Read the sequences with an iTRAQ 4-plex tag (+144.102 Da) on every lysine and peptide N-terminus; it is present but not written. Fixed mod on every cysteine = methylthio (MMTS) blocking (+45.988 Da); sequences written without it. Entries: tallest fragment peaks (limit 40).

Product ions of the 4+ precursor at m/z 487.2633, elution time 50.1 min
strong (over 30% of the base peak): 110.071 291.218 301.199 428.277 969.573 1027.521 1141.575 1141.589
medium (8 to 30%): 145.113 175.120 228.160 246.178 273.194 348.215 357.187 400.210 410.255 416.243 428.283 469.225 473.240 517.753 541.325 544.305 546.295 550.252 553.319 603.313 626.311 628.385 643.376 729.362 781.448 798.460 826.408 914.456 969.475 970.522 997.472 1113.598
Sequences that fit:
- M[Oxidation]VSRVEGDGNISIHK	0.90
Mods: oxidation on M1
Elemental formula: C76[13C]6H140N24[15N]2O26S
Calculated monoisotopic mass: 1945.0295 Da
Precursor mass error: -2.8 ppm
Intensity explained: 33%
Bond coverage: 4 of 14
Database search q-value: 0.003
Species: Acidithiobacillus ferrooxidans
Measured neutral mass: 1945.024 Da
Marked peaks: 291.218 [y1], 428.277 [y2], 628.385 [y4], 517.753 [b8²⁺], 798.460 [b6-CH4SO], 1141.575 [b10-CH4SO], 110.071 [imm H]

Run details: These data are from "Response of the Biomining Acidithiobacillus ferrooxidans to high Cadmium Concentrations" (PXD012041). Species: Acidithiobacillus ferrooxidans ATCC 53993. Sample conditions: strain: ATCC 53993; material: cells; itraq mix: control (114), adapted to 100 mM CdSO4 (115), 60 min shock in 75 mM CdSO4 (116). Proteins were subjected to digestion with trypsin. MS/MS acquired on TripleTOF 5600.